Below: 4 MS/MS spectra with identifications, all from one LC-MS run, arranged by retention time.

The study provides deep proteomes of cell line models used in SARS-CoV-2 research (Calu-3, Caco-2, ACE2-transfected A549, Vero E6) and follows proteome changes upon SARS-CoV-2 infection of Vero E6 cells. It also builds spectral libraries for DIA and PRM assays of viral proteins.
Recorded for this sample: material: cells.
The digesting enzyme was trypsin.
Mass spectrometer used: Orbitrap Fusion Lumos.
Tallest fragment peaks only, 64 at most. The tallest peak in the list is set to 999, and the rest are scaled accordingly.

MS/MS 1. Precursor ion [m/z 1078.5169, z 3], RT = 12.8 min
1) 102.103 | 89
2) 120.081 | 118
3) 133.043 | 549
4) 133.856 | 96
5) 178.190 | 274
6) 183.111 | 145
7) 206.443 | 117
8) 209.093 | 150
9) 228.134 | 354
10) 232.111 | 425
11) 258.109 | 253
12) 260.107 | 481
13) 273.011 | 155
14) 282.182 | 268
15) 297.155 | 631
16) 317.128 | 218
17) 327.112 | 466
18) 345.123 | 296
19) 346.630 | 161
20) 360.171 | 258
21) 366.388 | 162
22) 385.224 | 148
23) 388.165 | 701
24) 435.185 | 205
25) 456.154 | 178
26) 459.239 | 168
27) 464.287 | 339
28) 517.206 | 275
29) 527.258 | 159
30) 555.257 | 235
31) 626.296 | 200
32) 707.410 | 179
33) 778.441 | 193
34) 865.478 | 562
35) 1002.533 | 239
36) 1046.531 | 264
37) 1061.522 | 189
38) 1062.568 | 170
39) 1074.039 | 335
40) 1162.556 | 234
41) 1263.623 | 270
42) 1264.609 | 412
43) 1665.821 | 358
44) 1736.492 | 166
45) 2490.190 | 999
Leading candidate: GAVC[Carbamidomethyl]VQEPSC[Carbamidomethyl]PLASLGSSAVTC[Carbamidomethyl]HSAGSVGFLK (confidence 0.90)
Modified residues: carbamidomethylation on C4, carbamidomethylation on C10 and carbamidomethylation on C22; Bond coverage: 11 of 31
Marked peaks: imm. F 120.081, imm. C(cam) 133.043, b(3) 228.134, y(5)^2+ 282.182, internal-PSC[Carbamidomethyl]-H2O 327.112, internal-PSC[Carbamidomethyl] 345.123, a(4) 360.171, b(4) 388.165, y(4) 464.287, internal-C[Carbamidomethyl]VQE 517.206, internal-PSC[Carbamidomethyl]PL 555.257, internal-PSC[Carbamidomethyl]PLA 626.296, y(7) 707.410, y(8) 778.441, y(9) 865.478, y(10) 1002.533, y(11) 1162.556, y(12) 1263.623, y(25) 2490.190

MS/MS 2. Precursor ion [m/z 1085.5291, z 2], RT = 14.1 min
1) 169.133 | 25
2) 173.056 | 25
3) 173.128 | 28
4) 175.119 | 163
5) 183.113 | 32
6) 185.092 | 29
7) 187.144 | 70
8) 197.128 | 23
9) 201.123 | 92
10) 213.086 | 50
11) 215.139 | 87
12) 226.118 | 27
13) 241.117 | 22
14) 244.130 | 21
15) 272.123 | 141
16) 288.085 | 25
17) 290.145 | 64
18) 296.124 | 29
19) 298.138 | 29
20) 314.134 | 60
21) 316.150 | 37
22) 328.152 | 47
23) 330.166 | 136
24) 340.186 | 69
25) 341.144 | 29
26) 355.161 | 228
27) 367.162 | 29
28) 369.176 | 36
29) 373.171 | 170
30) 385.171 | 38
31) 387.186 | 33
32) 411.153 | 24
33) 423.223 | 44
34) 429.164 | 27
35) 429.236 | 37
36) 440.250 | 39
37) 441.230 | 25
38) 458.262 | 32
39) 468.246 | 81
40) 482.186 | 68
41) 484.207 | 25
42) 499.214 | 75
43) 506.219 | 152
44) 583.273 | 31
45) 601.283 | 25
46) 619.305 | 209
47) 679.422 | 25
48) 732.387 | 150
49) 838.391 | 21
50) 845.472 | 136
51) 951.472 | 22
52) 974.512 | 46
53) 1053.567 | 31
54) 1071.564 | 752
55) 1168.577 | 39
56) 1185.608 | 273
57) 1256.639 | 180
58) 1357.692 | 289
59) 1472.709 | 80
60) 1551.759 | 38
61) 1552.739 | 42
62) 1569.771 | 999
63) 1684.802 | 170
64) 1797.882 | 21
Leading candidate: GDVTLDPDTANPELILSEDR (confidence 0.99)
Modified residues: none; Bond coverage: 17 of 19
Marked peaks: b(2) 173.056, internal-VT-CO 173.128, y(1) 175.119, internal-VT-H2O 183.113, internal-DP-CO 185.092, internal-TL-CO 187.144, internal-TL-H2O 197.128, internal-VT 201.123, internal-DP 213.086, internal-TL 215.139, a(3) 244.130, b(3) 272.123, y(2) 290.145, internal-PDT-H2O 296.124, internal-DVT-H2O 298.138, internal-PDT 314.134, internal-DVT 316.150, internal-TLD 330.166, internal-PEL 340.186, internal-NPE 341.144, b(4)-H2O 355.161, b(4) 373.171, internal-PDTA 385.171, internal-DPDT 429.164, internal-DVTL 429.236, b(5)-H2O 468.246, internal-PDTAN 499.214, y(4) 506.219, b(6)-H2O 583.273, b(6) 601.283, y(5) 619.305, y(6) 732.387, y(7) 845.472, y(8) 974.512, y(9) 1071.564, y(10)-NH3 1168.577, y(10) 1185.608, y(11) 1256.639, y(12) 1357.692, y(13) 1472.709, b(15) 1551.759, y(14)-NH3 1552.739, y(14) 1569.771, y(15) 1684.802, y(16) 1797.882

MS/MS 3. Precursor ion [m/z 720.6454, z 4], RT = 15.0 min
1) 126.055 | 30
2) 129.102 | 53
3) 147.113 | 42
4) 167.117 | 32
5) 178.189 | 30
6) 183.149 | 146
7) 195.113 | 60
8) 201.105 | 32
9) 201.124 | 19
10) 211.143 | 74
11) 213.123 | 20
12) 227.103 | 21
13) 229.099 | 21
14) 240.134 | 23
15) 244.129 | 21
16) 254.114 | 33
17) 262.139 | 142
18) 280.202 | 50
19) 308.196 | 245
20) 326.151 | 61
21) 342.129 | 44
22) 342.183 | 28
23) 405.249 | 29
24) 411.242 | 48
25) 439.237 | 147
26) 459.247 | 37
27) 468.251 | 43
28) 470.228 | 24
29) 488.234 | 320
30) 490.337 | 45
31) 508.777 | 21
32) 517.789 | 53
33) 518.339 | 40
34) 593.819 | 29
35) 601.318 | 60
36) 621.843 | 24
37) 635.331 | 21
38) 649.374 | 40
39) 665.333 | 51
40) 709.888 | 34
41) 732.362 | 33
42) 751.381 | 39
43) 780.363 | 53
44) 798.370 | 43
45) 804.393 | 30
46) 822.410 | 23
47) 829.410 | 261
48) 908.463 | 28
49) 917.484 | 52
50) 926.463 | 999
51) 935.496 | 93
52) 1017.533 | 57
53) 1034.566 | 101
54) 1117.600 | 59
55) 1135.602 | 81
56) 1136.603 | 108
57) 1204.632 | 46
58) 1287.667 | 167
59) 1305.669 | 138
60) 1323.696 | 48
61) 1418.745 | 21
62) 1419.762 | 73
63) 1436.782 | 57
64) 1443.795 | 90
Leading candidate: EKEQHVALVTSTLPPLPLPPMLPEDK (confidence 0.99)
Modified residues: none; Bond coverage: 15 of 25
Marked peaks: y(1)-H2O 129.102, y(1) 147.113, internal-PP-CO 167.117, internal-LP-CO 183.149, internal-PP 195.113, internal-PM-CO 201.105, internal-VT 201.124, internal-LP 211.143, internal-PE 227.103, internal-PM 229.099, b(2)-H2O 240.134, y(2)-H2O 244.129, y(2) 262.139, internal-LPP 308.196, internal-PPM 326.151, internal-PED 342.129, internal-PML 342.183, internal-PPLP 405.249, internal-LPPM 439.237, b(8)-H2O^2+ 459.247, b(8)^2+ 468.251, y(4)-H2O 470.228, y(4) 488.234, b(9)-H2O^2+ 508.777, b(9)^2+ 517.789, y(5) 601.318, internal-PLPPML 649.374, internal-PPMLPE 665.333, b(13)-H2O^2+ 709.888, y(6) 732.362, b(6) 751.381, b(7)-H2O 804.393, b(7) 822.410, y(7) 829.410, y(8)-H2O 908.463, b(8)-H2O 917.484, y(8) 926.463, b(8) 935.496, b(9)-NH3 1017.533, b(9) 1034.566, b(10)-H2O 1117.600, b(10) 1135.602, y(10) 1136.603, b(11)-H2O 1204.632, b(12)-H2O 1305.669, b(12) 1323.696, b(13)-H2O 1418.745, b(13)-NH3 1419.762, b(13) 1436.782, y(13) 1443.795

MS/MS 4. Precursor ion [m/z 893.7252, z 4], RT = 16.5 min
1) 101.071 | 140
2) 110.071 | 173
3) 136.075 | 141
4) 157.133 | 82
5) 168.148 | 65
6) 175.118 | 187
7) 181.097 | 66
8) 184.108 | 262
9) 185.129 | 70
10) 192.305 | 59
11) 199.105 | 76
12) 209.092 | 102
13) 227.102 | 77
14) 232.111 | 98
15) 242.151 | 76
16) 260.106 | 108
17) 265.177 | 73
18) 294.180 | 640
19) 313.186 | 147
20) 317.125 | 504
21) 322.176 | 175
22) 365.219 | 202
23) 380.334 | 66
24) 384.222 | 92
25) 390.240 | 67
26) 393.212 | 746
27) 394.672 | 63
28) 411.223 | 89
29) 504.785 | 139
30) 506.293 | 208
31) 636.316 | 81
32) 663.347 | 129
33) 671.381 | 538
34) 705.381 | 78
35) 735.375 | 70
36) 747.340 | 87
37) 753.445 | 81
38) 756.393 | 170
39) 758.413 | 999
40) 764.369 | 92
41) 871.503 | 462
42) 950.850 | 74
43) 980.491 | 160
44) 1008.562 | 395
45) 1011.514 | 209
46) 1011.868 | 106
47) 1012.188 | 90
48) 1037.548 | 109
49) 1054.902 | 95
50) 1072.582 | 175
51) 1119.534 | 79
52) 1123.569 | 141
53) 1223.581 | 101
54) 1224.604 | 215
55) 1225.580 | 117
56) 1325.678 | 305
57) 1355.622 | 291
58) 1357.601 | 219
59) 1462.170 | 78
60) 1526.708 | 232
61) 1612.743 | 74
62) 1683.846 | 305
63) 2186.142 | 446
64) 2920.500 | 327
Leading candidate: EPIALQAIENAHVLLYLGDSVTTDHISPAGSIAR (confidence 0.90)
Modified residues: none; Bond coverage: 14 of 33
Marked peaks: imm. Q 101.071, imm. H 110.071, imm. Y 136.075, internal-IA-CO 157.133, y(1) 175.118, internal-IA 185.129, a(2) 199.105, b(2)-H2O 209.092, b(2) 227.102, internal-LQ 242.151, internal-ALQ 313.186, b(3)-H2O 322.176, internal-ALQA 384.222, internal-LLY 390.240, b(4)-H2O 393.212, b(4) 411.223, y(10)^2+ 504.785, b(5)-H2O 506.293, y(13)^2+ 663.347, y(7) 671.381, b(7)-H2O 705.381, y(15)^2+ 756.393, y(8) 758.413, y(9) 871.503, y(19)^2+ 980.491, y(10) 1008.562, y(11) 1123.569, y(13) 1325.678, y(17) 1683.846, y(21) 2186.142, y(28) 2920.500